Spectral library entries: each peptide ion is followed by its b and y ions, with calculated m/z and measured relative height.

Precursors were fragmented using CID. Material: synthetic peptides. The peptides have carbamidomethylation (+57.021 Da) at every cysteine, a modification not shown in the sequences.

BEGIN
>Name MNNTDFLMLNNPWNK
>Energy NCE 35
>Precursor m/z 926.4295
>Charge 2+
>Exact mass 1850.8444
       m/z         RA annotation
================================
   261.156          2         y2
   360.134          3         b3
   443.233          1       y7++
   447.235          6         y3
   461.181          7         b4
   544.288         86         y4
   576.208         15         b5
   658.331         47         y5
   723.277         15         b6
   772.374         78         y6
   803.888         11      y13++
   836.361         35         b7
   860.909          5      y14++
   885.458        100         y7
   967.401         23         b8
  1016.498         99         y8
  1080.485         29         b9
  1129.582         41         y9
  1194.528         19        b10
  1276.651         38        y10
  1308.571         45        b11
  1391.678         20        y11
  1492.725          7        y12
  1591.703          5        b13
  1606.768          7        y13
  1705.746          9        b14
END

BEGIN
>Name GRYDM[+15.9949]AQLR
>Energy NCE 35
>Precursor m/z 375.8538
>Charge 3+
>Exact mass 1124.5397
       m/z         RA annotation
================================
   175.119         10         y1
   208.634          4       y3++
   214.130          4         b2
   244.153          8       y4++
   288.203        100         y2
   317.671         10       y5++
   320.131         52       b5++
   355.650         77       b6++
   416.262         92         y3
   419.679         35       b7++
   456.716          4       y7++
   476.221          8       b8++
   487.299         52         y4
   492.220         10         b4
   639.255         10         b5
   710.293          4         b6
END

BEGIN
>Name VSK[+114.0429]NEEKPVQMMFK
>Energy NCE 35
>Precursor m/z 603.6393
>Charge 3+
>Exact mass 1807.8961
       m/z         RA annotation
================================
   187.108          4         b2
   215.126          1       b3++
   278.635          2       y4++
   294.181          5         y2
   342.664          2       y5++
   392.198          1       y6++
   401.190          2       b6++
   425.222          6         y3
   429.246         11         b3
   440.725         54       y7++
   465.238          9       b7++
   504.772         27       y8++
   513.764          4       b8++
   543.289          8         b4
   556.262         13         y4
   563.299         10       b9++
   569.293         41       y9++
   627.328          4      b10++
   633.815          8      y10++
   672.331         17         b5
   684.321         18         y5
   690.836         43      y11++
   692.848          8      b11++
   758.368          8      b12++
   783.389         32         y6
   801.374         29         b6
   811.905         71      y12++
   831.903          8      b13++
   855.421        100      y13++
   880.442         81         y7
   929.469         13         b7
  1008.537          5         y8
  1125.590          1         b9
  1137.579          2         y9
END

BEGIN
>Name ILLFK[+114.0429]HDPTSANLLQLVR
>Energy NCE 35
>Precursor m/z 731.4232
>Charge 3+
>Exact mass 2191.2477
       m/z         RA annotation
================================
   227.175         11         b2
   258.169          1       y4++
   274.187          8         y2
   314.711          3       y5++
   340.259          6         b3
   371.253          2       y6++
   387.271         13         y3
   428.274          1       y7++
   433.766          2       b6++
   463.793          1       y8++
   487.328          6         b4
   491.279          3       b7++
   507.309          2       y9++
   515.330         47         y4
   539.806          4       b8++
   557.833          4      y10++
   590.330         27       b9++
   606.359         46      y11++
   628.414        100         y5
   633.846         17      b10++
   663.872          6      y12++
   669.364         48      b11++
   741.498         25         y6
   782.928         72      b13++
   839.470         29      b14++
   853.471         19      y14++
   855.541         78         y7
   866.525          8         b6
   903.499         15      b15++
   926.578         48         y8
   960.041         32      b16++
   981.552         36         b7
   983.547         95      y16++
  1009.575         36      b17++
  1013.610         31         y9
  1040.089         17      y17++
  1078.604          1         b8
  1114.658          3        y10
  1179.652          4         b9
  1211.711          6        y11
  1266.684          2        b10
  1337.721          2        b11
  1463.797          1        y13
END

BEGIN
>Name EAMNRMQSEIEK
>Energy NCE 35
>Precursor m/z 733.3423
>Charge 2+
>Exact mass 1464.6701
       m/z         RA annotation
================================
   276.155         23         y2
   332.127          5         b3
   389.239         30         y3
   431.189          2       b7++
   474.705          5       b8++
   510.761          2       y8++
   518.282          9         y4
   539.226          7       b9++
   567.782          5       y9++
   595.768          5      b10++
   602.271         18         b5
   605.314         30         y5
   633.302         18      y10++
   660.290          7      b11++
   668.821         93      y11++
   861.371         45         b7
   864.413         20         y7
   948.403         16         b8
  1020.514          5         y8
  1077.445         93         b9
  1134.557          5         y9
  1190.529        100        b10
  1319.572         82        b11
  1336.635          5        y11
END

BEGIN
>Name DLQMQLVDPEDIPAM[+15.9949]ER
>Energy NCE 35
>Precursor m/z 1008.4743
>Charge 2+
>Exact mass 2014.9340
       m/z         RA annotation
================================
   357.177          2         b3
   451.197          1         y3
   488.217          3         b4
   522.234          1         y4
   537.250          2       y9++
   616.276          5         b5
   619.287         92         y5
   700.840          2      y12++
   729.360         16         b6
   732.371         11         y6
   828.428         44         b7
   830.389          3      y14++
   847.398          8         y7
   894.419          3      y15++
   943.455         25         b8
   976.440          3         y8
  1073.493         58         y9
  1169.551          5        b10
  1188.520         72        y10
  1284.578          5        b11
  1287.589         20        y11
  1397.662        100        b12
  1400.673         10        y12
  1494.714          2        b13
  1528.731          2        y13
  1565.752          2        b14
  1659.772          2        y14
  1712.787          2        b15
  1841.830          3        b16
END

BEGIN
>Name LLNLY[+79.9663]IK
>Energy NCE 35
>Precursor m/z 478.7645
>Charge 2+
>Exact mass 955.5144
       m/z         RA annotation
================================
   227.175         21         b2
   260.197          2         y2
   341.218          9         b3
   365.680          4       y5++
   422.222          4       y6++
   454.302          4         b4
   503.227         17         y3
   616.311         13         y4
   697.332          2         b5
   730.354        100         y5
   810.416          2         b6
   843.438          6         y6
END

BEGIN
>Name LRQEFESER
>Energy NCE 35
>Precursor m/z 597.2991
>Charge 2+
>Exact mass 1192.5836
       m/z         RA annotation
================================
   175.119         20         y1
   270.192         16         b2
   304.162          4         y2
   391.194         61         y3
   398.251          6         b3
   445.722          2       b7++
   510.243          6       b8++
   520.236         15         y4
   527.294         43         b4
   540.757         11       y8++
   667.305         55         y5
   674.362         15         b5
   796.347         22         y6
   803.405         81         b6
   890.437         16         b7
   924.406         52         y7
  1019.479        100         b8
END

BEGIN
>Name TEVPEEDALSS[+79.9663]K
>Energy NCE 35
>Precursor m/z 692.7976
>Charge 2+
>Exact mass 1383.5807
       m/z         RA annotation
================================
   231.098         27         b2
   330.166         25         b3
   401.143          2         y3
   479.692          3       y8++
   514.227          1         y4
   528.218         14       y9++
   577.753         26      y10++
   585.264          3         y5
   829.334          1         y7
   958.377          2         y8
   984.452          2         b9
  1055.429        100         y9
  1154.498         15        y10
END

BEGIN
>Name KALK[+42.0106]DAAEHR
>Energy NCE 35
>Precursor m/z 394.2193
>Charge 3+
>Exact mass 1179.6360
       m/z         RA annotation
================================
   156.593          8       y2++
   175.119          8         y1
   200.139          1         b2
   221.114          4       y3++
   242.168          3       b4++
   256.632         20       y4++
   292.151         98       y5++
   299.682         13       b5++
   312.178         30         y2
   313.223          9         b3
   335.200         14       b6++
   349.664          5       y6++
   370.719          3       b7++
   435.240         13       b8++
   441.220         57         y3
   483.329          6         b4
   491.259         26       y8++
   503.769          7       b9++
   512.258         46         y4
   526.778        100       y9++
   583.295          9         y5
   598.356         43         b5
   669.393         17         b6
   698.322          8         y6
   740.430          5         b7
   868.427          2         y7
   869.473          2         b8
END

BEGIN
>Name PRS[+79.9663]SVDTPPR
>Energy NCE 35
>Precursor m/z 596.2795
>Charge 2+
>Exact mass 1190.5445
       m/z         RA annotation
================================
   175.119          2         y1
   254.161          2         b2
   369.224          7         y3
   470.272         27         y4
   508.192          2         b4
   509.224          1       b9++
   547.753        100       y9++
   585.299          3         y5
   607.260          1         b5
   722.287         18         b6
   771.400          2         y7
   823.335          2         b7
   938.398          1         y8
  1017.440          4         b9
END

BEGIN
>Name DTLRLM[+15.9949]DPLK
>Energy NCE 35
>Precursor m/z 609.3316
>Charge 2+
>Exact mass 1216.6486
       m/z         RA annotation
================================
   260.197          3         y2
   357.250         74         y3
   472.277          1         y4
   479.737          2       b8++
   486.267          2         b4
   501.294          1       y8++
   536.279          1       b9++
   551.818         32       y9++
   599.351          2         b5
   732.396          2         y6
   746.387          8         b6
   861.413        100         b7
   958.466          1         b8
  1071.550         13         b9
END

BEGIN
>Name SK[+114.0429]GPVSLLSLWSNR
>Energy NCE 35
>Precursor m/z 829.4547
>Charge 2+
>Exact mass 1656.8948
       m/z         RA annotation
================================
   289.162          2         y2
   330.177         25         b2
   376.194         39         y3
   387.199          7         b3
   392.222          3       b7++
   438.240          2       y7++
   484.251          3         b4
   492.280          6       b9++
   494.782          5       y8++
   538.298          4       y9++
   548.822          6      b10++
   562.273         72         y4
   583.320         38         b5
   587.833          4      y10++
   636.359         11      y11++
   641.861          9      b11++
   664.870         37      y12++
   670.352         18         b6
   675.357         25         y5
   685.377         11      b12++
   742.399         10      b13++
   762.389         84         y6
   783.436         39         b7
   785.939         37      y13++
   875.473         52         y7
   896.520         47         b8
   983.552         14         b9
   988.557         25         y8
  1075.589         73         y9
  1096.636         47        b10
  1174.658          6        y10
  1271.711         36        y11
  1282.715         37        b11
  1328.732        100        y12
  1369.747          5        b12
  1483.790         10        b13
END